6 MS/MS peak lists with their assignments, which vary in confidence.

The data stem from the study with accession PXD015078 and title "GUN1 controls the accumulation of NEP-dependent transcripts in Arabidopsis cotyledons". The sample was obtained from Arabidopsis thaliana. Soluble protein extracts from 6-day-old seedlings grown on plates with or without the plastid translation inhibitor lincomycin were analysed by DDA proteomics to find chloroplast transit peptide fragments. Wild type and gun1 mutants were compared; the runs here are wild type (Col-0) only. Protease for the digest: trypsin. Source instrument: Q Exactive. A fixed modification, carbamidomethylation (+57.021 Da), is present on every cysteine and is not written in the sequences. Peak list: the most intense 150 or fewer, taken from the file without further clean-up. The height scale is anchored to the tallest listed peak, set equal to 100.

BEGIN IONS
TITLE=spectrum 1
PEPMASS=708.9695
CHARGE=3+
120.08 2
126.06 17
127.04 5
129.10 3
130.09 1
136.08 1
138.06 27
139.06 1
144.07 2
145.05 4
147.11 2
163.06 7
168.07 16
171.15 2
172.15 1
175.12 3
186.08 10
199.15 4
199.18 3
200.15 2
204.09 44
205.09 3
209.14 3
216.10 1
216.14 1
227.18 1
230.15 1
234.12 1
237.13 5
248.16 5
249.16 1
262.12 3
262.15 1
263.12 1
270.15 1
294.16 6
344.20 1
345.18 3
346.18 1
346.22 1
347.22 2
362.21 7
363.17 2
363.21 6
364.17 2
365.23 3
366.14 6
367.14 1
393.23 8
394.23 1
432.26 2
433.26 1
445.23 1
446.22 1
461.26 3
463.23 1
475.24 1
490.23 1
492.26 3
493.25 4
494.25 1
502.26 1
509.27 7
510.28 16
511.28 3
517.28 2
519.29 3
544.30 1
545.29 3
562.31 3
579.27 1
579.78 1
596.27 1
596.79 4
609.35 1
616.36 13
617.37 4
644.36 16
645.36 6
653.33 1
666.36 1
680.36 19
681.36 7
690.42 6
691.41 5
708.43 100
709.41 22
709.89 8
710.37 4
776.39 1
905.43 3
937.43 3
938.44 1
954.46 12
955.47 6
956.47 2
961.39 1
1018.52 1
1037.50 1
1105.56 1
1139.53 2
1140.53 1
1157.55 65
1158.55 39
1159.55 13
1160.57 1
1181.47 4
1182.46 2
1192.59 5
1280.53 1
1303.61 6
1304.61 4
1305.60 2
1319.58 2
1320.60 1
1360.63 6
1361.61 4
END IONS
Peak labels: none made
Top candidate: no reliable match

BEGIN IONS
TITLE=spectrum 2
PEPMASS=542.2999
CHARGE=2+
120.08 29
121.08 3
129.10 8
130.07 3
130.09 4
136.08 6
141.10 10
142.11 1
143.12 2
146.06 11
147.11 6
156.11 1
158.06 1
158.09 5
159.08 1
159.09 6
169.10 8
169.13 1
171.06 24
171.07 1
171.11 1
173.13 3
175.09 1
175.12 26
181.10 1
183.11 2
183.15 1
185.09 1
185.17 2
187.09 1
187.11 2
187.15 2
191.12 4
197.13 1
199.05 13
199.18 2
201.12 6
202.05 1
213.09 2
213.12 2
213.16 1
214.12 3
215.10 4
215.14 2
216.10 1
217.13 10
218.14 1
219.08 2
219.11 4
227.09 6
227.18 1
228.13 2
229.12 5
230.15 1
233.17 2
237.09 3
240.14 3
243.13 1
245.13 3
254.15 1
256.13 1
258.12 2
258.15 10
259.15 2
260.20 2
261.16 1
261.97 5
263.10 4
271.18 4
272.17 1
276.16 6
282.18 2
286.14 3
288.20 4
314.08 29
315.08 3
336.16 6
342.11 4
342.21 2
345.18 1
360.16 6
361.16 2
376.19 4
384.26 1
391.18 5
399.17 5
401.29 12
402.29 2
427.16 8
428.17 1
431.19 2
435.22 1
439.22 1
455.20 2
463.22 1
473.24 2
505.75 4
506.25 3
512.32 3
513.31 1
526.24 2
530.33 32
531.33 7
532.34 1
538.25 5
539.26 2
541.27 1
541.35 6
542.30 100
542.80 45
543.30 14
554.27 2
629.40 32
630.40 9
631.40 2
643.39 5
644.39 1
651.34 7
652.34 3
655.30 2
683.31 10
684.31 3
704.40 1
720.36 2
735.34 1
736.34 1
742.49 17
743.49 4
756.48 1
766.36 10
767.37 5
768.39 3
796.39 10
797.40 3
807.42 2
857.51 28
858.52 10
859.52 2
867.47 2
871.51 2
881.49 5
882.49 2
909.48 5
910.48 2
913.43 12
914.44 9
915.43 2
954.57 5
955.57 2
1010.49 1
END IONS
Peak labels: none made
Top candidate: unidentified

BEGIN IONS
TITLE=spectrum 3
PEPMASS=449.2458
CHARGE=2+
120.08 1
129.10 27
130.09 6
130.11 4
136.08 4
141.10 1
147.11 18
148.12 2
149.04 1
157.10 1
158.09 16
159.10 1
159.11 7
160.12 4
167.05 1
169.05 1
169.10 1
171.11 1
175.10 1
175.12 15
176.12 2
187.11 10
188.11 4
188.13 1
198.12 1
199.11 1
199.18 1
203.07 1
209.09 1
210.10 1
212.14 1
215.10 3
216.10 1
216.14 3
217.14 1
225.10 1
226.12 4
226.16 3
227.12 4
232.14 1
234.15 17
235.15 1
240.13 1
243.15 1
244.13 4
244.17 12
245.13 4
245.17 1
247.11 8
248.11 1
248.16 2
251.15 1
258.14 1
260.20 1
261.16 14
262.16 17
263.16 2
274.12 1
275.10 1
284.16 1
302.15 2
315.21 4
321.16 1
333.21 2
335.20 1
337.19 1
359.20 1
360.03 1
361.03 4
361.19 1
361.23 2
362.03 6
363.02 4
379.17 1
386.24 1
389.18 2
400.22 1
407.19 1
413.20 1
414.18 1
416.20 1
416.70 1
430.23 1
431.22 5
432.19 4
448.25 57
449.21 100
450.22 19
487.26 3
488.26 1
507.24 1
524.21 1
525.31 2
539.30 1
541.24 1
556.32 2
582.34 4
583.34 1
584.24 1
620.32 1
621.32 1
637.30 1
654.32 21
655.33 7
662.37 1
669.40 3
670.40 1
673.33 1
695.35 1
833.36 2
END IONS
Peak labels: none made
Top candidate: unidentified

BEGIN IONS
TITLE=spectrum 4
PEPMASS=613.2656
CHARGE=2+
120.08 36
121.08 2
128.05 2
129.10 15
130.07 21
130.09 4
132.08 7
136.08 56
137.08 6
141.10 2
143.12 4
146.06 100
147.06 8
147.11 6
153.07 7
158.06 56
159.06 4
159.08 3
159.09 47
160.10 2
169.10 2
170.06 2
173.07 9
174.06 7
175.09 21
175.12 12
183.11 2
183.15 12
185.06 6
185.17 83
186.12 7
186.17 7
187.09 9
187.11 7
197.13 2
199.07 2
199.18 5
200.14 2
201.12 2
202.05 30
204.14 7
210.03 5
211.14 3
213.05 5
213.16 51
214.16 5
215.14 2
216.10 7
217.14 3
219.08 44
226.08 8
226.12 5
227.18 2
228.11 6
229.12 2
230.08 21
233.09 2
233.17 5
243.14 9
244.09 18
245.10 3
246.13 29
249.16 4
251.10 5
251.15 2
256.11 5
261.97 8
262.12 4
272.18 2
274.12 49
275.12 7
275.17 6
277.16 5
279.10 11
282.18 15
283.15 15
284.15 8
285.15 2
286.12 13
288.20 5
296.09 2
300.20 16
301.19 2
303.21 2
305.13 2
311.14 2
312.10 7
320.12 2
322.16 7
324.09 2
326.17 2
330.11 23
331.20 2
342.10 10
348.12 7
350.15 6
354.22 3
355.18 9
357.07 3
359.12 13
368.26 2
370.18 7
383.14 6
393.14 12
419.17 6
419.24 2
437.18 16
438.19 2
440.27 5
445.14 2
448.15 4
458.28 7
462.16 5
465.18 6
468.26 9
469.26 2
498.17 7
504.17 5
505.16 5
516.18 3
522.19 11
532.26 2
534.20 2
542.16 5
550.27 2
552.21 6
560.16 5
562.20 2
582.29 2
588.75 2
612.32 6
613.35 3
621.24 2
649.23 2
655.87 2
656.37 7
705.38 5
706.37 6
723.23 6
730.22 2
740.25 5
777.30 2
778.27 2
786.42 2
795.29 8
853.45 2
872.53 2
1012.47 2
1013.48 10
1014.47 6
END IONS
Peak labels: none made
Top candidate: unassigned

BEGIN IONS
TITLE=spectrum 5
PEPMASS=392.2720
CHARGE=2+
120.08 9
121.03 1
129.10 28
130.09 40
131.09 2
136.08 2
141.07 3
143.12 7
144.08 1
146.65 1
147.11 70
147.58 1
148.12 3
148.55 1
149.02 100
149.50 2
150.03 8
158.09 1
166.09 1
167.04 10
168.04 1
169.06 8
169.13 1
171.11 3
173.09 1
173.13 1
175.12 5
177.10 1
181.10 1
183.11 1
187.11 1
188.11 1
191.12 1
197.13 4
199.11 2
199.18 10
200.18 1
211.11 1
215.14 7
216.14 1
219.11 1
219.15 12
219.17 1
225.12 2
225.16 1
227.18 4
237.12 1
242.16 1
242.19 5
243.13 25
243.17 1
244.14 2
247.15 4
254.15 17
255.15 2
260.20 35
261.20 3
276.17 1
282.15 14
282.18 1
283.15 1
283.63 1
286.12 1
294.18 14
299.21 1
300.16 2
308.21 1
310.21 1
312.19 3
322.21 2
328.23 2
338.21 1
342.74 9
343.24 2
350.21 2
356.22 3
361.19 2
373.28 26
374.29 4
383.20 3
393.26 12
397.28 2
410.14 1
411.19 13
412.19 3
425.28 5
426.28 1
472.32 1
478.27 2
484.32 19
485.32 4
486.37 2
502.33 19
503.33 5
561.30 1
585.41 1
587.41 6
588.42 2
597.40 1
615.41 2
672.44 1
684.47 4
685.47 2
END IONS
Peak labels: 147.11 is y1, 260.20 is y2, 373.28 is y3, 486.37 is y4, 587.41 is y5, 684.47 is y6, 342.74 is y6^2+, 197.13 is b2, 129.10 is y1-18, 130.09 is y1-17, 242.19 is y2-18, 169.13 is a2, 294.18 is int PTI-18, 310.21 is int TIL-18, 312.19 is int PTI, 328.23 is int TIL, 425.28 is int PTIL, 131.09 is y1-17 M+1, 148.12 is y1 M+1, 261.20 is y2 M+1, 343.24 is y6^2+ M+1, 374.29 is y3 M+1, 426.28 is int PTIL M+1, 588.42 is y5 M+1, 685.47 is y6 M+1
Top candidate: VPTILIK (confidence 98%)
Formula: C38H70N8O9
Theoretical neutral mass: 782.5266 Da
Error: +3.7 ppm

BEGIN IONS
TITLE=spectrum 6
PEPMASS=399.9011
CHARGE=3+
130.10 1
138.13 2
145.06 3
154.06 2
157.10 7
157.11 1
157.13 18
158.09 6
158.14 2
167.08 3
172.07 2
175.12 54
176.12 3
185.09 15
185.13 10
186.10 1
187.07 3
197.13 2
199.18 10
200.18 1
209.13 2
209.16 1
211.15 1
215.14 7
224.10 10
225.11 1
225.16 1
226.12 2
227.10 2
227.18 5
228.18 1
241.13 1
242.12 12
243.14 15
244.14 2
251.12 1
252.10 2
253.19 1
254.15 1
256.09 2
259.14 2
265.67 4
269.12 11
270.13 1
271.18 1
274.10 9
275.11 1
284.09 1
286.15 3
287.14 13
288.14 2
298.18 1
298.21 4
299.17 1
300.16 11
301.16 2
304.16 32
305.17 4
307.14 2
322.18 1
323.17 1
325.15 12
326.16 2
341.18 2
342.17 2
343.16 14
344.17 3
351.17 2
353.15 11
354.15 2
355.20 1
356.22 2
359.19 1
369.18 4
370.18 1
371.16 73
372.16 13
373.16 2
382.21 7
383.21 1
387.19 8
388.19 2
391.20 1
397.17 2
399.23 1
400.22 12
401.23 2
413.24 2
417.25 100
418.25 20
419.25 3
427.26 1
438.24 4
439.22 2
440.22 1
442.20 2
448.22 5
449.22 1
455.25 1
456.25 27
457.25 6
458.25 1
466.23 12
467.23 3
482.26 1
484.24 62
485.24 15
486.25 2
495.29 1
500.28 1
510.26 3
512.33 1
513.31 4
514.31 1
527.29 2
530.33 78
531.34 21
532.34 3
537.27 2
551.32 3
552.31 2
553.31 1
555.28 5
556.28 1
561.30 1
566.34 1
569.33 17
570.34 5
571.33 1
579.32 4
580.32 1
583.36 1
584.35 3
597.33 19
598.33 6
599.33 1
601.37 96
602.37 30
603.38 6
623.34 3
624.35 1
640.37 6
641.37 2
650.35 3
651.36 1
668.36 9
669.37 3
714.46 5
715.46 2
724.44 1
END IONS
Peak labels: none made
Top candidate: no reliable match